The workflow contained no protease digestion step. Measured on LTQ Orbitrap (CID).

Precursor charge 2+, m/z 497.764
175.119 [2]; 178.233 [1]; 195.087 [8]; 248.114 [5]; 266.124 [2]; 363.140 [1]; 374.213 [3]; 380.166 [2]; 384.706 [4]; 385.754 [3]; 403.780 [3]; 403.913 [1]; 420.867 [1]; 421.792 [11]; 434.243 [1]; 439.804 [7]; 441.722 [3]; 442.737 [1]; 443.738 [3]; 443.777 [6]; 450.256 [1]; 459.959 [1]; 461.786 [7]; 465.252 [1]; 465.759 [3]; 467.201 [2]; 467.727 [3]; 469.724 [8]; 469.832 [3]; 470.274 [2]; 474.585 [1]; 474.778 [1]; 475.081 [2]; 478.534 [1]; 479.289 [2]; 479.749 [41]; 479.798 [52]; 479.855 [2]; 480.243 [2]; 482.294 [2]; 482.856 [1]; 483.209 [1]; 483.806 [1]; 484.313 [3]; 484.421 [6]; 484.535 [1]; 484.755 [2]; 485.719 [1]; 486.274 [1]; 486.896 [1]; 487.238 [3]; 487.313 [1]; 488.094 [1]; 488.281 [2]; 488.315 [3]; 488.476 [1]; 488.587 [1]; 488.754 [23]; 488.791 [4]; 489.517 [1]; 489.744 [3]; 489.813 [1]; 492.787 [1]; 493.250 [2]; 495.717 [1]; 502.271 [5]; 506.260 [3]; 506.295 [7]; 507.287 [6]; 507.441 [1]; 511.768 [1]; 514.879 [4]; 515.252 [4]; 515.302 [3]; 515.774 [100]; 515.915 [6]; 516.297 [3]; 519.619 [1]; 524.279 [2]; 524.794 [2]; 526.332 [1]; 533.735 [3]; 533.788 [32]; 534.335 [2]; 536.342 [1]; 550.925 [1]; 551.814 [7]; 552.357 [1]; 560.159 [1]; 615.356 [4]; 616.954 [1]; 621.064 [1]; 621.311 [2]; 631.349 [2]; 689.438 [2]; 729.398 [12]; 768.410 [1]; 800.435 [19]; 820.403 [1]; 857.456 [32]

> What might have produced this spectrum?
1) HGANIQQAR (prob. 0.99)

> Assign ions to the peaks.
y1 175.119; b2 195.087; b3-H2O 248.114; b3 266.124; b4-NH3 363.140; y3 374.213; b4 380.166; a5 465.252; precursor-H2O++ 488.754; b5 493.250; y4 502.271; y5 615.356; b6 621.311; y6 729.398; y7 800.435; b8 820.403; y8 857.456

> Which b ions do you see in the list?
b2, b3, b4, b5, b6 and b8.

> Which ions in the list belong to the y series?
y1, y3, y4, y5, y6, y7 and y8.